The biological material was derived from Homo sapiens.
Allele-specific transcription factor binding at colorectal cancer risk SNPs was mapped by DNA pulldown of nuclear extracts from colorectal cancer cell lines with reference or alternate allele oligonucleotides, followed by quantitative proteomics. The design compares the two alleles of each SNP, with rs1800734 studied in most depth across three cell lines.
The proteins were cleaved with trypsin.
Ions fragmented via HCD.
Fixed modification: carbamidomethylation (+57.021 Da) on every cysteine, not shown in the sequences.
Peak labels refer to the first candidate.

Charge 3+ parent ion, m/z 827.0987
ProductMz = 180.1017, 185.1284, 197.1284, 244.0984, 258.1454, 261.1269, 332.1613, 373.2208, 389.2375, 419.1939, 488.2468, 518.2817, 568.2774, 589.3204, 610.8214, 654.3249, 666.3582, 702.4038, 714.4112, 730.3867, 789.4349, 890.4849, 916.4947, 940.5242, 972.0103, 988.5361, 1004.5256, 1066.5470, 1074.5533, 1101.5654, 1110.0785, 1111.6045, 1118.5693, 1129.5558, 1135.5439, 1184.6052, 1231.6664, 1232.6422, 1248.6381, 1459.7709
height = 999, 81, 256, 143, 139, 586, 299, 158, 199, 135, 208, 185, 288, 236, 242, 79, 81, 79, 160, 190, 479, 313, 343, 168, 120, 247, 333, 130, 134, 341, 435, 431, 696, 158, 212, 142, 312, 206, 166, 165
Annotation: 185.13 = LA internal, 197.13 = b2-CH4SO, 258.15 = y2-H2O, 261.13 = b2, 332.16 = b3, 373.22 = PFK internal, 389.24 = y3, 419.19 = b4, 488.25 = PFKD internal, 518.28 = y4, 568.28 = b10++, 589.32 = y5, 702.40 = y6, 730.39 = y13++, 789.43 = y7, 890.48 = y8, 916.49 = y16++, 972.01 = y17-NH3++, 1004.53 = y9, 1074.55 = y19++, 1101.57 = y20-NH3++, 1110.08 = y20++, 1118.57 = y10, 1135.54 = b10, 1231.67 = y11, 1248.64 = b11, 1459.77 = y13
First choice: LM[+15.9949]ASTQPFKDIINNTSLAELEK
Confidence: near certain
Chemical formula: C108H179N27O37S; Calculated monoisotopic mass: 2478.2676 Da; Mass error: +2.7 ppm; Explained intensity: 69%; Organism: Homo sapiens